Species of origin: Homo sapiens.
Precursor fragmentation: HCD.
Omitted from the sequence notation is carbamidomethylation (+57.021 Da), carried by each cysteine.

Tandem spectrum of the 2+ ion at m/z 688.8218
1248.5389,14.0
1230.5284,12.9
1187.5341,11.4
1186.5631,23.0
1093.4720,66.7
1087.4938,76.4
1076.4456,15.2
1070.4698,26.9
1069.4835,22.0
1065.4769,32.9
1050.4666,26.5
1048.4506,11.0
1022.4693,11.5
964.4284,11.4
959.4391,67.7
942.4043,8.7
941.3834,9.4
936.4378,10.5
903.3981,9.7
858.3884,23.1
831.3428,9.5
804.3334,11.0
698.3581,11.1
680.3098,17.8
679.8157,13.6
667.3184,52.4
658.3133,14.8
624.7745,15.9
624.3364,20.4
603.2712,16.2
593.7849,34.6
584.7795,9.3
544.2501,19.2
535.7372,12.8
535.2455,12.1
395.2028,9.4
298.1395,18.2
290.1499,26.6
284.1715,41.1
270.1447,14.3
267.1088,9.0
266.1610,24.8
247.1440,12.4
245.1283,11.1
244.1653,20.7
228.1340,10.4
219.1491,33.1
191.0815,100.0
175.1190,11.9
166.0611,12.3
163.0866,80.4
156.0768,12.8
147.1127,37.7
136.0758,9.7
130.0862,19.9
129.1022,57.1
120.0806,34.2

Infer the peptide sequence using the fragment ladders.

The neutral mass calculated from the precursor m/z 688.8218 and charge 2+ is 1375.629 Da.

Series: y; read from: C-terminus; start: water plus a proton (19.018):
y1 147.1127: +128.0949 = K
y2 284.1715: +137.0588 = H
y(n) 698.3581: +414.1866 = a gap that this step does not resolve
y(n) 858.3884: +160.0303 = C(+57.02)
y(n) 959.4391: +101.0507 = T
y(n) 1087.4938: +128.0547 = Q
y(n) 1186.5631: +99.0693 = V
Remaining mass between the last y ion and MH+: 190.07 = F with the terminal +43.01

For the b series, read from the N-terminus and start from a proton (1.007):
b1 191.0815: +190.0742 = F with the terminal +43.01
b2 290.1499: +99.0684 = V
b(n) 964.4284: +674.2785 = a gap that this step does not resolve
b(n) 1093.4720: +129.0436 = E
b(n) 1230.5284: +137.0564 = H
Going from the last b ion to the whole peptide (MH+ minus water): 128.10 = K

The complement of y 698.3581 lies 285.14 from b 964.4284: a gap (could be E + R, or V + W, in either order)

Combined: [+43.0058]-FVQTC[285.14]EHK. These steps give only the mass of each gap.

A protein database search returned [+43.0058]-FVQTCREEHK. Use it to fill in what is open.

285.14: RE, 285.144 by calculation
Total: 1375.630 Da calculated, 1375.629 Da from the precursor.

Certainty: very strong, 99%
Peak annotations: 147.1127: y1+, 284.1715: y2+, 698.3581: y5+, 858.3884: y6+, 959.4391: y7+, 1087.4938: y8+, 544.2501: y8++, 1186.5631: y9+, 593.7849: y9++, 191.0815: b1+, 290.1499: b2+, 964.4284: b7+, 1093.4720: b8+, 1230.5284: b9+, 129.1022: y1-H2O+, 130.0862: y1-NH3+, 266.1610: y2-H2O+, 395.2028: y3-H2O+, 942.4043: y7-NH3+, 1069.4835: y8-H2O+, 1070.4698: y8-NH3+, 535.2455: y8-H2O++, 535.7372: y8-NH3++, 584.7795: y9-H2O++, 1076.4456: b8-NH3+, 163.0866: a1+, 936.4378: a7+, 1065.4769: a8+, 679.8157: precursor-H2O++, 680.3098: precursor-NH3++, 228.1340: int(VQ), 267.1088: int(EH), 120.0806: F immonium